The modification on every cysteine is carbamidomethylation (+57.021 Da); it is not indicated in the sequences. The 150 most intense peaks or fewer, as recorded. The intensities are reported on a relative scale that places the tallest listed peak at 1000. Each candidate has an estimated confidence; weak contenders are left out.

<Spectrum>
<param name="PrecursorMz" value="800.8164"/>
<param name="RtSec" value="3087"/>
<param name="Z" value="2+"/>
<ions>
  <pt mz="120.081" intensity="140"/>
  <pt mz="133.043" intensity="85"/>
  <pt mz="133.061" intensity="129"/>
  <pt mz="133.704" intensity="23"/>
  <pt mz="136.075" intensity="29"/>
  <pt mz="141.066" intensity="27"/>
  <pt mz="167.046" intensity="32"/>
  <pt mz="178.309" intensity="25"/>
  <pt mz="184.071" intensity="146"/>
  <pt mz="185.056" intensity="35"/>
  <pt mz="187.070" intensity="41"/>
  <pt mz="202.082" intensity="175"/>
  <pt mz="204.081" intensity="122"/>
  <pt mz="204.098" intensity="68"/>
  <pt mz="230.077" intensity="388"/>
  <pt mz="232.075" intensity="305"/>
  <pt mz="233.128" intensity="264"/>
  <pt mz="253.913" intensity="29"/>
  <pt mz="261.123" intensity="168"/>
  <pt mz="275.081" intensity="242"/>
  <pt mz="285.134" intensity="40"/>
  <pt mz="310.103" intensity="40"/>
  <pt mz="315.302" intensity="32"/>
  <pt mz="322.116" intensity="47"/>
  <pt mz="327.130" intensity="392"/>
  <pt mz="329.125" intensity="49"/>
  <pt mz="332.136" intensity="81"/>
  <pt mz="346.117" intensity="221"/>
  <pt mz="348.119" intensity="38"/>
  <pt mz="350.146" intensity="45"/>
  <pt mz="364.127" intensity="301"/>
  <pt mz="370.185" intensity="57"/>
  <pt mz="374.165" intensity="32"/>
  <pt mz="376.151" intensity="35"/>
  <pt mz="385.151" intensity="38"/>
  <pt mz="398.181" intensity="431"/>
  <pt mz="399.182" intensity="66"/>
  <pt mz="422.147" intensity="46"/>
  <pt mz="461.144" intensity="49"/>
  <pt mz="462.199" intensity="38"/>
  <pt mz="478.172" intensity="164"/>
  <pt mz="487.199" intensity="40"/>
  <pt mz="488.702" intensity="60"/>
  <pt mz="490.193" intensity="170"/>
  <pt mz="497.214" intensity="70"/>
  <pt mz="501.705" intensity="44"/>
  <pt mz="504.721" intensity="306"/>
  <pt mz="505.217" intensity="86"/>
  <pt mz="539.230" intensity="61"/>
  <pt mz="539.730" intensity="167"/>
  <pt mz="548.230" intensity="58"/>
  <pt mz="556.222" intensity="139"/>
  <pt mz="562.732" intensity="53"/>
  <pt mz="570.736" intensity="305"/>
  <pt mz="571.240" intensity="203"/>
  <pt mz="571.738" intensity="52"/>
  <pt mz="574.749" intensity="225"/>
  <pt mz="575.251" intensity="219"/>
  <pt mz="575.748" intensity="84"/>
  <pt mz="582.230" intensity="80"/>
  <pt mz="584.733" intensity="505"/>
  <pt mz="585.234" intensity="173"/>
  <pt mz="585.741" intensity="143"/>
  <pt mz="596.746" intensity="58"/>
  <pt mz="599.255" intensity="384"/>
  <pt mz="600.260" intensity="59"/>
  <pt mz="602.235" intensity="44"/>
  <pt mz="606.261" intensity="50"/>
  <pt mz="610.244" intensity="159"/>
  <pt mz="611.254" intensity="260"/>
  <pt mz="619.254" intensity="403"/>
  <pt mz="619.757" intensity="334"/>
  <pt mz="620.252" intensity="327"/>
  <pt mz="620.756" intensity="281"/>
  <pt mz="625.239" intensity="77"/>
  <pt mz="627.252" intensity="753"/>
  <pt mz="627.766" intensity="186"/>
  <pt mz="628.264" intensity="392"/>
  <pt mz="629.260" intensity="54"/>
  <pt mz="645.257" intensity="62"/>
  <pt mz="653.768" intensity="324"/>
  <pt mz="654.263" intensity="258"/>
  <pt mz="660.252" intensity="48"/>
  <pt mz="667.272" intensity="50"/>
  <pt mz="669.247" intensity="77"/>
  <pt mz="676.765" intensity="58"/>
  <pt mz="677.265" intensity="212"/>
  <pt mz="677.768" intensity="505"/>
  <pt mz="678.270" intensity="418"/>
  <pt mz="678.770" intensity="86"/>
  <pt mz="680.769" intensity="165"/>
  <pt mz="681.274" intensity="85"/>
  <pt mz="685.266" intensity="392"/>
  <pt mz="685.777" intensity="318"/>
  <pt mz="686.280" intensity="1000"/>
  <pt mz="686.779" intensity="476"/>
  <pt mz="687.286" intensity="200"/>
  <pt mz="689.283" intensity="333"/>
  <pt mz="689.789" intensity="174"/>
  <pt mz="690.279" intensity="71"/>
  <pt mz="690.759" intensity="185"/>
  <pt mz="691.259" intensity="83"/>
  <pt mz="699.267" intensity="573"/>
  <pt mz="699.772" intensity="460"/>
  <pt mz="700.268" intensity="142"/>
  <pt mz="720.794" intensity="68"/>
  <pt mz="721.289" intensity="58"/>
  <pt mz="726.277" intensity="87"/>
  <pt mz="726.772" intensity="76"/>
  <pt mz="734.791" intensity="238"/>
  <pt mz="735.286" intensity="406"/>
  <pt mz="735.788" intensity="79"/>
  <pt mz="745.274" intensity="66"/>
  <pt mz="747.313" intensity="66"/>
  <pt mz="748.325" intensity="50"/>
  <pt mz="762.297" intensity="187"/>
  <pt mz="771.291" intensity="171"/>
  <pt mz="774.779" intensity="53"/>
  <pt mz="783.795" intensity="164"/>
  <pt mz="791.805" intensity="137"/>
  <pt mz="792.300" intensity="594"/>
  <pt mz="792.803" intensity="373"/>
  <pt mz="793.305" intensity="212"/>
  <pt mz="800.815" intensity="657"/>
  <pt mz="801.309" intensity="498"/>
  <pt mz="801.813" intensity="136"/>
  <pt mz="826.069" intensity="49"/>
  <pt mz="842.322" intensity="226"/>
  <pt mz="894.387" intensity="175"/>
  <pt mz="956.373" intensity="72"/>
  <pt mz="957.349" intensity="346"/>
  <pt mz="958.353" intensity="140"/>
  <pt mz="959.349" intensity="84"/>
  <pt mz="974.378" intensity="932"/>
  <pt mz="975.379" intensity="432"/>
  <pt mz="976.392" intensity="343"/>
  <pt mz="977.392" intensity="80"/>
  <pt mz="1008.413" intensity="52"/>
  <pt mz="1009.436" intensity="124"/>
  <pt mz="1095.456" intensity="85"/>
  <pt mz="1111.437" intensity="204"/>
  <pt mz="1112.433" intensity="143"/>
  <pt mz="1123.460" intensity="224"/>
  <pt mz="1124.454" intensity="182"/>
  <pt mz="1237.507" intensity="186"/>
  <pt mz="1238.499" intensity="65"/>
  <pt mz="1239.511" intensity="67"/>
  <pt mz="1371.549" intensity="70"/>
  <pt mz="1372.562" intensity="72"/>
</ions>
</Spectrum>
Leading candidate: NDPYHPDHFNCAN (confidence 0.99)
Modified residues: only the fixed ones | Molecular formula: C68H89N21O23S | Backbone bonds with an ion: 10 of 12 | Protein match: LIM and senescent cell antigen-like-containing domain protein 1 (LIMS1, P48059) | Protein positions: 151-163 | Order not fixed by the main ion series: N1-D2, P6-D7
Peak identities:
  120.08 Imm-F
  133.04 Imm-C(cam)
  133.06 y1
  136.08 Imm-Y
  187.07 y2-NH3
  202.08 a2
  204.08 internal-CA-CO
  204.10 y2
  230.08 b2
  232.08 internal-CA
  233.13 internal-PY-CO
  261.12 internal-PY
  275.08 internal-NC
  285.13 internal-HF
  310.10 b3-NH3
  327.13 b3
  346.12 y3-H2O
  350.15 internal-HPD
  364.13 y3
  376.15 internal-DPY
  398.18 internal-PYH
  399.18 internal-PYH isotope
  422.15 internal-FNC
  461.14 y4-NH3
  462.20 a4
  478.17 y4
  488.70 b8++
  490.19 b4
  497.21 internal-PDHF
  556.22 y9++
  599.26 a5
  600.26 a5 isotope
  610.24 b10-H2O++
  611.25 internal-PDHFN
  619.25 b10++
  619.76 b10++ isotope
  620.25 b10++ 2nd isotope
  620.76 b10++ 3rd isotope
  625.24 y5
  627.25 b5
  677.77 y11-NH3++
  678.27 y11-NH3++ isotope
  678.77 y11-NH3++ 2nd isotope
  686.28 y11++
  686.78 y11++ isotope
  687.29 y11++ 2nd isotope
  690.76 b11-NH3++
  691.26 b11-NH3++ isotope
  699.27 b11++
  699.77 b11++ isotope
  700.27 b11++ 2nd isotope
  726.28 b12-NH3++
  726.77 b12-NH3++ isotope
  734.79 b12++
  735.29 y12-NH3++
  735.79 y12-NH3++ isotope
  745.27 y6-NH3
  762.30 y6
  771.29 internal-PDHFNC
  791.81 precursor-H2O++
  792.30 precursor-NH3++
  792.80 precursor-NH3++ isotope
  793.31 precursor-NH3++ 2nd isotope
  800.82 precursor++
  956.37 y8-H2O
  957.35 y8-NH3
  958.35 y8-NH3 isotope
  959.35 y8-NH3 2nd isotope
  974.38 y8
  975.38 y8 isotope
  1111.44 y9
  1112.43 y9 isotope
  1123.46 b9
  1124.45 b9 isotope
  1237.51 b10
  1371.55 y11
  1372.56 y11 isotope

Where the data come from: Species of origin: Homo sapiens. Experimental condition: material: peripheral blood mononuclear cell nuclear extract; treatment: none (nuclear proteome); extract: nuclear extract, FASP digest; method: label-free, SAX fractionation; fraction: SAX pH 8. MS2 fragmentation method: HCD.